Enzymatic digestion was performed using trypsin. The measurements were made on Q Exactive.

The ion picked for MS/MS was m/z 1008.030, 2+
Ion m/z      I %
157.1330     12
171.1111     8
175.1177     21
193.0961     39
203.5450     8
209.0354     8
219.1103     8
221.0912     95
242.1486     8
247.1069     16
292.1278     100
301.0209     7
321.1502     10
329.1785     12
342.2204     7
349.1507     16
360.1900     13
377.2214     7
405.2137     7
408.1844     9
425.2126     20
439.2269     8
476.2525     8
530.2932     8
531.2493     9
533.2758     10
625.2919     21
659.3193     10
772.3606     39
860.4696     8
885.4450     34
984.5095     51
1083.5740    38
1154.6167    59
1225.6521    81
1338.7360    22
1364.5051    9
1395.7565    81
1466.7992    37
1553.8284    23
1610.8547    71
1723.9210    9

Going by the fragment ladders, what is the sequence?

With a charge of 2+, the precursor at m/z 1008.030 amounts to 2014.045 Da as a neutral molecule.

The y series is read from the C-terminus and starts from water plus a proton (19.018):
y1 175.1177: +156.0999 = R
y3 425.2126: +250.0949 = a mass that would fit C + F, or S + Y
y5 625.2919: +200.0793 = a mass that would fit A + E, or C + P
y6 772.3606: +147.0687 = F
y7 885.4450: +113.0844 = L/I
y8 984.5095: +99.0645 = V
y9 1083.5740: +99.0645 = V
y10 1154.6167: +71.0427 = A
y11 1225.6521: +71.0354 = A
y12 1338.7360: +113.0839 = L/I
y13 1395.7565: +57.0205 = G
y14 1466.7992: +71.0427 = A
y15 1553.8284: +87.0292 = S
y16 1610.8547: +57.0263 = G
y17 1723.9210: +113.0663 = L/I
Gap between the last y ion and the whole peptide (MH+): 291.13 = a mass that would fit Q + Y

From a start of one proton (1.007), the b ions read from the N-terminal end:
b2 221.0912: +220.0839 = a mass that would fit G + Y
b3 292.1278: +71.0366 = A
b4 405.2137: +113.0859 = L/I

Partial sequence: {220.0839}ALGSAGLAAVVLF{200.0793}{250.0949}R. Leu and Ile weigh the same, so both are written L.

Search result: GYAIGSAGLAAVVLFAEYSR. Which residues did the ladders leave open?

Gap 220.0839 -> GY (220.085)
Gap 200.0793 -> AE (200.080)
Gap 250.0949 -> YS (250.095)
Calculated mass 2014.052 Da; observed 2014.045 Da.

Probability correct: 99%
Ions assigned: 175.12 -> y1, 425.21 -> y3, 625.29 -> y5, 772.36 -> y6, 885.45 -> y7, 984.51 -> y8, 1083.57 -> y9, 1154.62 -> y10, 1225.65 -> y11, 1338.74 -> y12, 1395.76 -> y13, 1466.80 -> y14, 1553.83 -> y15, 1610.85 -> y16, 1723.92 -> y17, 221.09 -> b2, 292.13 -> b3, 405.21 -> b4, 408.18 -> y3-NH3, 531.25 -> b6-H2O, 659.32 -> b8-H2O, 193.10 -> a2, 171.11 -> internal-IG, 219.11 -> internal-FA, 242.15 -> internal-AIG, 329.18 -> internal-AIGS